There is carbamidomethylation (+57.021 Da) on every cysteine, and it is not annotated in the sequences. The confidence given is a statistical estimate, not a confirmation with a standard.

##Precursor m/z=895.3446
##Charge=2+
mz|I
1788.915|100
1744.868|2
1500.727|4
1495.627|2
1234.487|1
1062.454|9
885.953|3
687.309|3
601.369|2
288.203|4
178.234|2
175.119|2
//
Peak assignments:
* 1062.454 = y8
* 687.309 = y5
* 175.119 = y1
* 1495.627 = y13
* 1234.487 = y10
Proposed sequence: M(ox)M(ox)GGFGDPYDGYYER [fairly high]
Molecular formula: C78H104N18O27S2; Calculated monoisotopic mass: 1788.6760 Da; Share of listed intensity explained: 12%; Bonds covered: 5 of 14; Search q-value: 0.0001; Protein match: RNA-binding protein lark isoform X1 (LOC113503671, A0A7E5WLF9); Location: 217-231; Species: Trichoplusia ni; Measured neutral mass: 1788.675 Da

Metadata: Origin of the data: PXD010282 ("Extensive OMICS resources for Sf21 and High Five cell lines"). Species in the dataset: Spodoptera frugiperda and Trichoplusia ni. Experimental condition: strain: High Five; material: cells; extract: tryptic peptides, high pH reversed-phase prefractionated; method: MaxQuant Andromeda peak list, HCD FTMS. Proteins were subjected to digestion with trypsin. Note that fragments of known charge are reported as if singly charged.